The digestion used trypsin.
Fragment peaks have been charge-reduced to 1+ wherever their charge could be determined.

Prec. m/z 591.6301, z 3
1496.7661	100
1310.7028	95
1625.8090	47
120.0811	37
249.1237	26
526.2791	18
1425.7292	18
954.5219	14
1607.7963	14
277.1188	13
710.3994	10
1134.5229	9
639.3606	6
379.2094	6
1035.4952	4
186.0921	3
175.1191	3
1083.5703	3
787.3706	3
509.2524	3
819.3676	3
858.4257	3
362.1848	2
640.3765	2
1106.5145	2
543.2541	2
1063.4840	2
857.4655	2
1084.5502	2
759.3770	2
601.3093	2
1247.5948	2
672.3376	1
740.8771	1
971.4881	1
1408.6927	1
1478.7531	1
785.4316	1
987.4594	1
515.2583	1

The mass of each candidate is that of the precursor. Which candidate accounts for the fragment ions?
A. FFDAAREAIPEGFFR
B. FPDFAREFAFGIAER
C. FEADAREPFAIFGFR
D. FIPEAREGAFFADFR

C fits best.

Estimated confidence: 99%
Peak identities: y13 1496.7661, y11 1310.7028, y14 1625.8090, Imm-F 120.0811, a2 249.1237, y4 526.2791, y12 1425.7292, y8 954.5219, y14-H2O 1607.7963, b2 277.1188, y6 710.3994, b10 1134.5229, y5 639.3606, y3 379.2094, a9 1035.4952, y1 175.1191, y9 1083.5703, y4-NH3 509.2524, b7 819.3676, y3-NH3 362.1848, b9 1063.4840, y7 857.4655, y12-NH3 1408.6927, y13-H2O 1478.7531